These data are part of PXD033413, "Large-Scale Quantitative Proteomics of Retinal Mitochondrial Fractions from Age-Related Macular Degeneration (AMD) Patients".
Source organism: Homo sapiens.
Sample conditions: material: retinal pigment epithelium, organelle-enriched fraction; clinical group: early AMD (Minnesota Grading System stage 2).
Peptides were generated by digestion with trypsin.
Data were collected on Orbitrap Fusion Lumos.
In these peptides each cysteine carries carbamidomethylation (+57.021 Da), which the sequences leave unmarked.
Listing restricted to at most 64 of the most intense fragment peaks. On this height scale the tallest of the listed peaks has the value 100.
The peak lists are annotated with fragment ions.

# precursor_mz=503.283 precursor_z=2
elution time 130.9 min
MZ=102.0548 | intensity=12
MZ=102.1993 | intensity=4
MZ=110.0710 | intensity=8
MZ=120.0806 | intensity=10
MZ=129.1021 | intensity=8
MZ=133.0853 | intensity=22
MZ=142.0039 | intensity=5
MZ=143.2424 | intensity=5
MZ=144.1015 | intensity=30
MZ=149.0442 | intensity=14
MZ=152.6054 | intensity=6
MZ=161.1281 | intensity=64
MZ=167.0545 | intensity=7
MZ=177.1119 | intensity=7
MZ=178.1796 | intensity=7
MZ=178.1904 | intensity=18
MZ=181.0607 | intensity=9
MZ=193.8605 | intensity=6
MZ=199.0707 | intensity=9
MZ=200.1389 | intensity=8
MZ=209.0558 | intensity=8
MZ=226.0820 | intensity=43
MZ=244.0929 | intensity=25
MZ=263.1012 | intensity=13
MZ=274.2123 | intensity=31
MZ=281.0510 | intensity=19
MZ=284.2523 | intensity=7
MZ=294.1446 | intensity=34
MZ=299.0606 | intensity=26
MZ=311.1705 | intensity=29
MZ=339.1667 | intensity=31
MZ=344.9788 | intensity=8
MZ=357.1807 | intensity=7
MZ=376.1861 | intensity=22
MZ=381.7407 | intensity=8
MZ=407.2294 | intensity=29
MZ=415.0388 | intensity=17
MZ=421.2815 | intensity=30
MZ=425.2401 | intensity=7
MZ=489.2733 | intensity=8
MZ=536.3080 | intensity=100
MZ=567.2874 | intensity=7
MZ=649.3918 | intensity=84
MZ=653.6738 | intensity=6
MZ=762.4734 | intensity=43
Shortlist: none found